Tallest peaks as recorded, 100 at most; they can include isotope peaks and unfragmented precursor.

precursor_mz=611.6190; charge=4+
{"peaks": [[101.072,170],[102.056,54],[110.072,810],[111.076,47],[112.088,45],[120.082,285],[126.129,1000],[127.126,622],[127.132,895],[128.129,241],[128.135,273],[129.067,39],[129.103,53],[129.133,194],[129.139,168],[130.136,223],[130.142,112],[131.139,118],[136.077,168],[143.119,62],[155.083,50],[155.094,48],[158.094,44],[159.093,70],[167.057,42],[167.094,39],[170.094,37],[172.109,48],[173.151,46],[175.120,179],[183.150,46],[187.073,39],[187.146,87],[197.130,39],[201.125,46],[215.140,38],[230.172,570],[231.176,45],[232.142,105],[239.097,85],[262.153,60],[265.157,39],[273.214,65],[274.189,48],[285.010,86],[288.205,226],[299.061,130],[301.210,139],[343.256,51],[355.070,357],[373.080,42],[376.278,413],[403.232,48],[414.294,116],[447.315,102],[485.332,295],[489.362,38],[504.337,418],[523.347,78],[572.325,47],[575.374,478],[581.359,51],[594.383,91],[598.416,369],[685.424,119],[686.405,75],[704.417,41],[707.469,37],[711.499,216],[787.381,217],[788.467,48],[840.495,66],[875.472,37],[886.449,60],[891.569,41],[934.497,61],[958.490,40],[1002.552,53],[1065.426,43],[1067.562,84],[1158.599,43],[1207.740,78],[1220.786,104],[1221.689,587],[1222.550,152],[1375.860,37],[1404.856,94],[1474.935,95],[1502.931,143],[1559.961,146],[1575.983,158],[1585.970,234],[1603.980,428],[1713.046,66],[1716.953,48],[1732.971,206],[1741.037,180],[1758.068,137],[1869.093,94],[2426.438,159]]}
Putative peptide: (+229.16)-AIALLPGGERPVVTHQAGAK(+229.16)
Probability correct: 99%
PTMs: a TMT 6/10/11-plex tag on the N-terminus and a TMT 6/10/11-plex tag on K20
Calculated monoisotopic mass: 2442.4477 Da
Explained intensity: 66%
Neutral mass: 2442.447 Da
Fragment assignments: reporter 126.13, reporter 127.13, imm H 110.07, reporter 127.13, whole tag 230.17, y4 575.37, b14 1603.98, y3 504.34, y1 376.28, b4 598.42, b3 485.33, reporter 128.14, reporter 128.13, b14-H2O 1585.97, reporter 130.14, b5 711.50, y15 1732.97, reporter 129.13, b15 1741.04, imm Q 101.07, reporter 129.14, a14 1575.98, b13 1502.93, b1 301.21, reporter 131.14, b2 414.29, reporter 130.14, y2 447.32, a13 1474.94, b16 1869.09, b10 1207.74, y5-NH3 686.41, y6 840.50, a15 1713.05, a1 273.21, imm E 102.06, int(PG) 155.08, imm H isotope 111.08, int(VT) 201.13, whole tag isotope 231.18, imm R-NH3 112.09, int(PV) 197.13, int(GE) 187.07, int(AG) 129.07

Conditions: The sample material stems from Cupriavidus necator H16. Sample conditions: strain: H16; material: cells. Protease for the digest: trypsin. Analysis was carried out on Q Exactive. Multiply charged fragments may be listed at their singly charged m/z, since the data were charge-deconvoluted.